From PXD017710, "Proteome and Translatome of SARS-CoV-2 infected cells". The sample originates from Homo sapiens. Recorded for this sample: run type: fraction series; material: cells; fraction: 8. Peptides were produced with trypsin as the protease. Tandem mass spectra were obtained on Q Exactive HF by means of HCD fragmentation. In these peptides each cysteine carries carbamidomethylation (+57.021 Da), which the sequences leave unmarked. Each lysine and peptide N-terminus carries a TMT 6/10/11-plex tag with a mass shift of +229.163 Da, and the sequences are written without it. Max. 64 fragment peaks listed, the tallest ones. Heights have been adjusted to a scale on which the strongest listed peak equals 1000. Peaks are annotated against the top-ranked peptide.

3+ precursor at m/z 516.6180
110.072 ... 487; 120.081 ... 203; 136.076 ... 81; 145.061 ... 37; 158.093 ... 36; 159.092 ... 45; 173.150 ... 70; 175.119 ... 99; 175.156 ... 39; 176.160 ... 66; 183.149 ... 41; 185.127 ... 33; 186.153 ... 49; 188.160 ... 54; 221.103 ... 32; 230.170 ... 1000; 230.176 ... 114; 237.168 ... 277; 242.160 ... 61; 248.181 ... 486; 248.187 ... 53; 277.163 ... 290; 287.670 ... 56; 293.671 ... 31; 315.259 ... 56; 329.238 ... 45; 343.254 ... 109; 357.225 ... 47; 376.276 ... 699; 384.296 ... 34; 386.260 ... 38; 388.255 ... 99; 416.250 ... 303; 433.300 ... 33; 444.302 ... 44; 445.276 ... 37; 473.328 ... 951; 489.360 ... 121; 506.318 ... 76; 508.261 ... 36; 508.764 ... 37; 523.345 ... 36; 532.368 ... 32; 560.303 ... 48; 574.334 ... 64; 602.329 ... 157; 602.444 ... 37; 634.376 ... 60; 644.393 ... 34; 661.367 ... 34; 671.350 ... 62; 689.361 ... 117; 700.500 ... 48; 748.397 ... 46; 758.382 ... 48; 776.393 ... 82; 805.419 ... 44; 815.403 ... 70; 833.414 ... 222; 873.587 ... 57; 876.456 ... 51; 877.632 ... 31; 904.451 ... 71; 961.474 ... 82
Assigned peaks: y1 +K at 376.276; y2 +P at 473.328; y2++ at 237.168; y4 +GN at 644.393; b1 +W at 416.250; b2 +W at 602.329; b3 +S at 689.361; b4 +S at 776.393; b5 +G at 833.414; b6 +A at 904.451; b7 +G at 961.474; b3-H2O at 671.350; b4-H2O at 758.382; b5-H2O at 815.403; a1 at 388.255; a2 at 574.334; a3 at 661.367; a4 at 748.397; a5 at 805.419; a6 at 876.456; internal SG at 145.061; Imm-W at 159.092; tag ion at 230.170
Best hit: WWSSGAGNPK (high)
Elemental formula: C66[13C]8H108N16[15N]2O18
Theoretical neutral mass: 1546.8298 Da
Mass error: +1.5 ppm
Intensity explained: 57%
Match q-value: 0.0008
Protein: Acyl-CoA dehydrogenase family member 11 (ACAD11, Q709F0)
Position in protein: 537-546
Protein's organism: Homo sapiens